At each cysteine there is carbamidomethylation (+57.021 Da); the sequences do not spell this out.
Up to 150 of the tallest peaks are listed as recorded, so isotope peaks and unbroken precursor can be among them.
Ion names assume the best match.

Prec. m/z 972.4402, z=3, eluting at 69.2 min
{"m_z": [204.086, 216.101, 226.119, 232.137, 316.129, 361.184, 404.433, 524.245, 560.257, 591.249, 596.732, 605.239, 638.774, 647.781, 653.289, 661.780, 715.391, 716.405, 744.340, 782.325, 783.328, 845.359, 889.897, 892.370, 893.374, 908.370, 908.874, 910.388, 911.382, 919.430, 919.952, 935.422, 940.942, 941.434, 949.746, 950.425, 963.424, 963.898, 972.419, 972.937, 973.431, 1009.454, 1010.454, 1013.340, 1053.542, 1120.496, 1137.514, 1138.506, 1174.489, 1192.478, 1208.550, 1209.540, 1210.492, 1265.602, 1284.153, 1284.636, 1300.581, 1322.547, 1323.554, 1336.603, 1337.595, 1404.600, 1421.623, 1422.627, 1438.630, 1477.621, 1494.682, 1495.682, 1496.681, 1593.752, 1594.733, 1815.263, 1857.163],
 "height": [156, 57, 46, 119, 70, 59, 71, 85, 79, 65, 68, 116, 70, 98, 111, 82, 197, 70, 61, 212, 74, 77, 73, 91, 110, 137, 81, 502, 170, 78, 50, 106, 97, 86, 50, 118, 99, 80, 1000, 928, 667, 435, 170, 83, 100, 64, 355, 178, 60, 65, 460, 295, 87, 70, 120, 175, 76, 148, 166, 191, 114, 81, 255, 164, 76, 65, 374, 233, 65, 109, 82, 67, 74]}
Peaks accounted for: y2+ +GR at 232.14, y3+ +E at 361.18, y4+ +Y at 524.25, y5+ +E at 653.29, y6+ +E at 782.33, y7+ +Q at 910.39, y8+ +V at 1009.45, y9+ +Q at 1137.51, y10+ +A at 1208.55, y11+ +Q at 1336.60, y13+ +GT at 1494.68, y14+ +V at 1593.75, y24++ at 1300.58, b2+ +WE at 316.13, b9+ at 1013.34, b11++ +PV at 605.24, b12+ +L at 1322.55, b12++ at 661.78, b13+ +V at 1421.62, b17++ at 889.90, y7-H2O+ at 892.37, y7-NH3+ at 893.37, y9-NH3+ at 1120.50, y9-H2O++ at 560.26, y13-NH3+ at 1477.62, b11-NH3++ at 596.73, b13-NH3+ at 1404.60, b16-H2O++ at 845.36, y6+ 13C at 783.33, y8+ 13C at 1010.45, b12+ 13C at 1323.55, y11+ 13C at 1337.60, b13+ 13C at 1422.63, y13+ 13C at 1495.68, y13+ 13C2 at 1496.68
Top hit: WEGDGNGHCPVLVGTQAQVQEEYEGR - 0.99
Mods: only the fixed ones; Chemical formula: C123H183N37O44S; Calculated mass: 2914.2940 Da; Precursor error: +1.6 ppm; Intensity explained: 48%; Bonds covered: 15 of 25; Source protein: Polymeric immunoglobulin receptor (Pigr, O70570); Location: 386-411; Measured neutral mass: 2914.299 Da; Residues whose order the peaks leave open: W1-E2, G3-C9, P10-V11, G14-T15, G25-R26

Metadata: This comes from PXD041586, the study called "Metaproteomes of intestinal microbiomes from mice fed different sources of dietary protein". Sample conditions: strain: C57BL/6J; material: feces; treatment: 20% casein protein diet. Digestion: trypsin. Mass spectrometer Q Exactive HF, fragmentation HCD.